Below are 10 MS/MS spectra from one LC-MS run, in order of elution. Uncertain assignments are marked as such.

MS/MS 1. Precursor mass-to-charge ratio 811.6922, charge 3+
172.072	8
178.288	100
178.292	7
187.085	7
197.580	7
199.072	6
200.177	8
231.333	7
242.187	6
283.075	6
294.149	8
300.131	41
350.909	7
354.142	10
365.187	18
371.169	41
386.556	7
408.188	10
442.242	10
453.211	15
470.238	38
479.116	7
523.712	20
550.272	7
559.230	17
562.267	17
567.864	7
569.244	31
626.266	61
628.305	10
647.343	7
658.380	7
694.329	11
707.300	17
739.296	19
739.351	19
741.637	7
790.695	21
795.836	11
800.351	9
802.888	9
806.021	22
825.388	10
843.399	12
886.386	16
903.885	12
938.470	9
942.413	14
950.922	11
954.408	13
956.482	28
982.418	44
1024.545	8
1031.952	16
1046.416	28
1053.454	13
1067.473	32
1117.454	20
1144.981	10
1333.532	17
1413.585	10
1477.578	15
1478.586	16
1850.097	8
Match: NGQAVGTNTIGSSEAC[+57.0215]M[+15.9949]LGGMAM[+31.9898]K, possible, 45%; NGQAVGTNTIGSSEAC[+57.0215]M[+15.9949]LGGM[+31.9898]AMK, possible, 45%
The peaks do not settle the modification site.
Interpreted peaks under the best match: 569.244 [y5], 626.266 [y6], 739.351 [y7], 886.386 [y8], 1046.416 [y9], 523.712 [y9^2+], 1117.454 [y10], 559.230 [y10^2+], 1333.532 [y12], 1477.578 [y14], 739.296 [y14^2+], 795.836 [y15^2+], 982.418 [y19^2+], 1031.952 [y20^2+], 1067.473 [y21^2+], 172.072 [b2], 300.131 [b3], 371.169 [b4], 470.238 [b5], 628.305 [b7], 843.399 [b9], 956.482 [b10], 1053.454 [y10-CH4SO], 1413.585 [y14-CH4SO], 707.300 [y14-CH4SO^2+], 354.142 [b4-NH3], 453.211 [b5-NH3], 825.388 [b9-H2O], 938.470 [b10-H2O], 442.242 [a5], 806.021 [p-NH3^3+], 1478.586 [y14 M+1]

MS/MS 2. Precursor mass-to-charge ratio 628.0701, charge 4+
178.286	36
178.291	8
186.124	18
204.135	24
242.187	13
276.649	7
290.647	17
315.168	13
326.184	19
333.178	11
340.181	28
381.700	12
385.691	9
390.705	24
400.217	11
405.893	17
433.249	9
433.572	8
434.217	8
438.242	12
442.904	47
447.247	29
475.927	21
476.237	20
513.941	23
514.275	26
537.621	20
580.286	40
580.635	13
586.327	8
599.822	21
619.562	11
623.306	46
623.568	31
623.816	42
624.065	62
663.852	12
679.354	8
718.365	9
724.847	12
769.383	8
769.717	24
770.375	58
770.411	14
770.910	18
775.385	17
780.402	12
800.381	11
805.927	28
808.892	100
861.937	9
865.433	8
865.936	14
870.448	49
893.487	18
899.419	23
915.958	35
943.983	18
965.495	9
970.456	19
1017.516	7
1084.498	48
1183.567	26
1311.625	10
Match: GKEQHVTIPAHQVNAEFFE[+14.0157]EGK, probable, 85%; GKEQHVTIPAHQVNAEFFEE[+14.0157]GK, unlikely, 5%
The peaks do not settle the modification site.
Mods: methylation on E19 | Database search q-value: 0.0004
Interpreted peaks under the best match: 204.135 [y2], 333.178 [y3], 476.237 [y4], 623.306 [y5], 770.375 [y6], 385.691 [y6^2+], 899.419 [y7], 970.456 [y8], 1084.498 [y9], 1183.567 [y10], 1311.625 [y11], 724.847 [y12^2+], 808.892 [y14^2+], 865.433 [y15^2+], 915.958 [y16^2+], 965.495 [y17^2+], 775.385 [y20^3+], 186.124 [b2], 315.168 [b3], 580.286 [b5], 290.647 [b5^2+], 679.354 [b6], 340.181 [b6^2+], 780.402 [b7], 390.705 [b7^2+], 893.487 [b8], 447.247 [b8^2+], 599.822 [b11^2+], 400.217 [b11^3+], 663.852 [b12^2+], 442.904 [b12^3+], 475.927 [b13^3+], 770.411 [b14^2+], 513.941 [b14^3+], 805.927 [b15^2+], 537.621 [b15^3+], 870.448 [b16^2+], 580.635 [b16^3+], 943.983 [b17^2+], 1017.516 [b18^2+], 769.383 [b20^3+], 800.381 [y14-NH3^2+], 381.700 [b7-H2O^2+], 438.242 [b8-H2O^2+], 861.937 [b16-NH3^2+], 623.568 [p-H2O^4+], 623.816 [p-NH3^4+], 434.217 [internal PAHQ], 514.275 [b14^3+ M+1], 624.065 [p-NH3^4+ M+1], 770.910 [b14^2+ M+1], 865.936 [y15^2+ M+1]

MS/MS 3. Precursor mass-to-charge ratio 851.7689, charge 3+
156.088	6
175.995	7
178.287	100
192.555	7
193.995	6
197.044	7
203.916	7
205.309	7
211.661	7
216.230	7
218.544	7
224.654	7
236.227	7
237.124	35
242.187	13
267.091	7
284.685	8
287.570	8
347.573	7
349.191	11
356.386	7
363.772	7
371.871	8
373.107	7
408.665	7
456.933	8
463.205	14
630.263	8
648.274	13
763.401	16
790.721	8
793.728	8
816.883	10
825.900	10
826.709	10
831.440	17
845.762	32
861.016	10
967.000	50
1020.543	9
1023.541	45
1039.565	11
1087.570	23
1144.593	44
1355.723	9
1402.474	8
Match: TYNGALGVDIHEKDHPTILEMAK picked at isotope +1, probable, 90%
Mods: none | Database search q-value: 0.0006
Interpreted peaks: 349.191 [y3], 1039.565 [y9], 831.440 [y14^2+], 967.000 [y17^2+], 1023.541 [y18^2+], 1087.570 [y20^2+], 1144.593 [y21^2+], 763.401 [y21^3+], 825.900 [b15^2+], 237.124 [a2], 845.762 [p-NH3^3+]

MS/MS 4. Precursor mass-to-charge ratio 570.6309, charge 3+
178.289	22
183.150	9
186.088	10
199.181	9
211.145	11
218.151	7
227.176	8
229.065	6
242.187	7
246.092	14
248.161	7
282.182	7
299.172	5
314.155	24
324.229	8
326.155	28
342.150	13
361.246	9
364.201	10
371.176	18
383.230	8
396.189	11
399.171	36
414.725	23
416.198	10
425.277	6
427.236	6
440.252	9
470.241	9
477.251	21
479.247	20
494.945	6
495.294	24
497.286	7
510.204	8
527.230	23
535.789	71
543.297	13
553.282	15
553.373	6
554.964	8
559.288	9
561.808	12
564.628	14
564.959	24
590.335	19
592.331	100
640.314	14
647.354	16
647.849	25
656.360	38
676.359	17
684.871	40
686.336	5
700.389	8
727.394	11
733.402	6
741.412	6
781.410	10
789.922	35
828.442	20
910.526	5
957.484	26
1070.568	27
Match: MN[-17.0265]IGQILETHLGMAAK, possible, 60%; MNIGQ[-17.0265]ILETHLGMAAK, unlikely, 15%
The peaks do not settle the modification site.
Interpreted peaks under the best match: 218.151 [y2], 477.251 [y5], 590.335 [y6], 727.394 [y7], 364.201 [y7^2+], 828.442 [y8], 414.725 [y8^2+], 957.484 [y9], 479.247 [y9^2+], 1070.568 [y10], 535.789 [y10^2+], 592.331 [y11^2+], 656.360 [y12^2+], 684.871 [y13^2+], 741.412 [y14^2+], 789.922 [y15^2+], 229.065 [b2], 342.150 [b3], 399.171 [b4], 527.230 [b5], 640.314 [b6], 470.241 [y9-H2O^2+], 647.354 [y12-H2O^2+], 647.849 [y12-NH3^2+], 676.359 [y13-NH3^2+], 781.410 [y15-NH3^2+], 510.204 [b5-NH3], 314.155 [a3], 371.176 [a4], 564.628 [p-H2O^3+], 564.959 [p-NH3^3+], 186.088 [internal GQ], 199.181 [internal IL-CO], 227.176 [internal IL], 299.172 [internal IGQ], 396.189 [internal N[-17.0265]IGQ]

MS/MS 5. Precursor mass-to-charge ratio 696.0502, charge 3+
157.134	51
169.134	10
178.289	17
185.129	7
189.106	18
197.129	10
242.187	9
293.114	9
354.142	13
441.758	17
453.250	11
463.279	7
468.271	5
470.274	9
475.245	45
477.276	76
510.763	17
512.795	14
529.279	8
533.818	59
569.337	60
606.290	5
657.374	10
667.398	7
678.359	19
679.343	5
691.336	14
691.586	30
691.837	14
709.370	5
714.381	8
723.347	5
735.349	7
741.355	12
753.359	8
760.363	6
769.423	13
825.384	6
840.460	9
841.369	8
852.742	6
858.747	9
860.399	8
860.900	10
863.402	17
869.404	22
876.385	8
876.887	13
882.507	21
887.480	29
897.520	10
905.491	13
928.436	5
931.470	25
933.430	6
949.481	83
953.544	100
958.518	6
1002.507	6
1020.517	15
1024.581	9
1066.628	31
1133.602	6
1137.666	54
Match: no confident match

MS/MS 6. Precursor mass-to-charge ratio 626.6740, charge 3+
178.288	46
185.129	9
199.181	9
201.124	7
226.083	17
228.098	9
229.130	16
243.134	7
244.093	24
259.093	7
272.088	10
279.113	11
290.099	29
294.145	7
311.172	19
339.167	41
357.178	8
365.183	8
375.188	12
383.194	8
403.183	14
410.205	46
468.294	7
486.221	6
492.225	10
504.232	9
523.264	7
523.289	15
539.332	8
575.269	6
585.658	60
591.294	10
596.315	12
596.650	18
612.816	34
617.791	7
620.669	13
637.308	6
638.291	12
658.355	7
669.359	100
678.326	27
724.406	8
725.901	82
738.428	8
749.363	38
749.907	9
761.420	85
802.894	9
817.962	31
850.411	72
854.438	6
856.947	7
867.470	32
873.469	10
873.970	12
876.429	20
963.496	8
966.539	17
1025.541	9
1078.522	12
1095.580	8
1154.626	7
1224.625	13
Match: unassigned

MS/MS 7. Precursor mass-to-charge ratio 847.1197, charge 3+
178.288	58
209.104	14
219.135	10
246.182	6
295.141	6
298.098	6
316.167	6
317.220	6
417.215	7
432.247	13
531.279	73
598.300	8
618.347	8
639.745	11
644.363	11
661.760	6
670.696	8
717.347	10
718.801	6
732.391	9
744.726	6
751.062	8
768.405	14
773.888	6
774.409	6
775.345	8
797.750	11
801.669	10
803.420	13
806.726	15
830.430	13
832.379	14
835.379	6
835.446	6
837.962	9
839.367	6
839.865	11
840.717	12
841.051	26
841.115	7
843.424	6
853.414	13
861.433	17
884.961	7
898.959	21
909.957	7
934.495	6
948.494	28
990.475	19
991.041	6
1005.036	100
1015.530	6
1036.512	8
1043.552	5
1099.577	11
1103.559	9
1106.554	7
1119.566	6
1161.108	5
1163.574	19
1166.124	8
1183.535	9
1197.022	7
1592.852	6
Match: HAEFLAQDDGVIHLLHVLPGSASL, probable, 90%
Mods: none | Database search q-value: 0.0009
Interpreted peaks: 219.135 [y2], 531.279 [y6], 644.363 [y7], 1166.124 [y22^2+], 209.104 [b2], 598.300 [b5], 1183.535 [b11], 717.347 [b13^2+], 773.888 [b14^2+], 830.430 [b15^2+], 898.959 [b16^2+], 948.494 [b17^2+], 1005.036 [b18^2+], 1161.108 [b22^2+], 841.115 [p-H2O^3+]

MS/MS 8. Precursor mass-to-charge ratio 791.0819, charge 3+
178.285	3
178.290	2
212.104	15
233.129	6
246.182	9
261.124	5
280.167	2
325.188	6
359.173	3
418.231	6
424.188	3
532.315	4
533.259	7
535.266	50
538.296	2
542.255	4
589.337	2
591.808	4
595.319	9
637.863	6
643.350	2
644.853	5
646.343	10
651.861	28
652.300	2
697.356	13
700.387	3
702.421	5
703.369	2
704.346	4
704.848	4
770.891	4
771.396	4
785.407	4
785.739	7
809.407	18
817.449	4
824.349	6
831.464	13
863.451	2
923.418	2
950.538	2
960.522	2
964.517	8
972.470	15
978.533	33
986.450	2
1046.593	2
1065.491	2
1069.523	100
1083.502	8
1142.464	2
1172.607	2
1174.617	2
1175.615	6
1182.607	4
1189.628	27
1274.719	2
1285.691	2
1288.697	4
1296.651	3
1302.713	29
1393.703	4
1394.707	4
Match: KFE[+14.0157]LGLEFPNLPYYIDGDVK, likely, 75%; K[+14.0157]FELGLEFPNLPYYIDGDVK, unlikely, 10%
The peaks do not settle the modification site.
Interpreted peaks under the best match: 246.182 [y2], 418.231 [y4], 533.259 [y5], 646.343 [y6], 809.407 [y7], 972.470 [y8], 1069.523 [y9], 535.266 [y9^2+], 1182.607 [y10], 591.808 [y10^2+], 1296.651 [y11], 1393.703 [y12], 697.356 [y12^2+], 770.891 [y13^2+], 532.315 [b4], 589.337 [b5], 702.421 [b6], 831.464 [b7], 978.533 [b8], 538.296 [b9^2+], 1189.628 [b10], 595.319 [b10^2+], 1302.713 [b11], 651.861 [b11^2+], 700.387 [b12^2+], 863.451 [b14^2+], 960.522 [b8-H2O], 1172.607 [b10-NH3], 1285.691 [b11-NH3], 643.350 [b11-NH3^2+], 950.538 [a8], 1274.719 [a11], 785.407 [p-NH3^3+], 212.104 [internal PN], 233.129 [internal PY-CO], 261.124 [internal PY], 325.188 [internal PNL], 359.173 [internal FPN], 424.188 [internal PYY], 652.300 [internal PYYID], 771.396 [y13^2+ M+1], 785.739 [p-NH3^3+ M+1], 1394.707 [y12 M+1]

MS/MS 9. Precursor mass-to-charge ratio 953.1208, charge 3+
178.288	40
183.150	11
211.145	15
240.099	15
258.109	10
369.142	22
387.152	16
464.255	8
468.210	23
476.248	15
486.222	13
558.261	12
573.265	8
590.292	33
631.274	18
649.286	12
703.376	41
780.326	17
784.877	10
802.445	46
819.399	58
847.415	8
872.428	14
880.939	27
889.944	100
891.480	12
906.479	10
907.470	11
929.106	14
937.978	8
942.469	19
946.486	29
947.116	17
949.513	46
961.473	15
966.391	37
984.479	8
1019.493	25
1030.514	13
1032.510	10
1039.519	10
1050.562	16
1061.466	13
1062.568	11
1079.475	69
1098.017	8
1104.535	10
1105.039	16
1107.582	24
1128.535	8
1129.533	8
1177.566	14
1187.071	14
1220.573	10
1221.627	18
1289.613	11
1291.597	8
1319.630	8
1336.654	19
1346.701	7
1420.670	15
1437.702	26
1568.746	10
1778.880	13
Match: EQEVYMGEIPLMTDNGTFVINGTE[+14.0157]R, probable, 85%
Mods: methylation on E24
Interpreted peaks: 476.248 [y4], 590.292 [y5], 703.376 [y6], 802.445 [y7], 949.513 [y8], 1050.562 [y9], 1107.582 [y10], 1221.627 [y11], 1336.654 [y12], 1437.702 [y13], 1568.746 [y14], 784.877 [y14^2+], 1778.880 [y16], 889.944 [y16^2+], 946.486 [y17^2+], 1039.519 [y19^2+], 1105.039 [y20^2+], 258.109 [b2], 387.152 [b3], 486.222 [b4], 649.286 [b5], 780.326 [b6], 966.391 [b8], 1079.475 [b9], 1289.613 [b11], 573.265 [y5-NH3], 1319.630 [y12-NH3], 880.939 [y16-H2O^2+], 937.978 [y17-NH3^2+], 1030.514 [y19-H2O^2+], 1177.566 [y21-H2O^2+], 240.099 [b2-H2O], 369.142 [b3-H2O], 468.210 [b4-H2O], 631.274 [b5-H2O], 1061.466 [b9-H2O], 947.116 [p-H2O^3+], 183.150 [internal IP-CO], 211.145 [internal IP], 558.261 [internal PLMTD]

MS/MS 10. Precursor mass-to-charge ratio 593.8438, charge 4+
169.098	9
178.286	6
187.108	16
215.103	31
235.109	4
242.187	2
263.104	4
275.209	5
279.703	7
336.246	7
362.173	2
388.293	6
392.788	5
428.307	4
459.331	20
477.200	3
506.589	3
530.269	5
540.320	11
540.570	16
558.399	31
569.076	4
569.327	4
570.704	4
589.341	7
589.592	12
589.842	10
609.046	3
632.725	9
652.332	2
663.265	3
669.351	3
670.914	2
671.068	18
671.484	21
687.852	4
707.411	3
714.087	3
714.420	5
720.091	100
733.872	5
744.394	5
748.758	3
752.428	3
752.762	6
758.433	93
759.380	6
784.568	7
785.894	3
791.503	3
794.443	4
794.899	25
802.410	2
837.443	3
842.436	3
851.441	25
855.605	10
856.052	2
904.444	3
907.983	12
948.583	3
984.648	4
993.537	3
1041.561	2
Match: no peptide assigned

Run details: Species sampled: Escherichia coli. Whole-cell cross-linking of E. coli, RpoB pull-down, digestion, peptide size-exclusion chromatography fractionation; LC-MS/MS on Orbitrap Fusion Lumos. Recorded for this sample: fraction: peptide SEC fraction 8. Digest: trypsin. MS2 spectra: HCD, acquired on Orbitrap Fusion Lumos.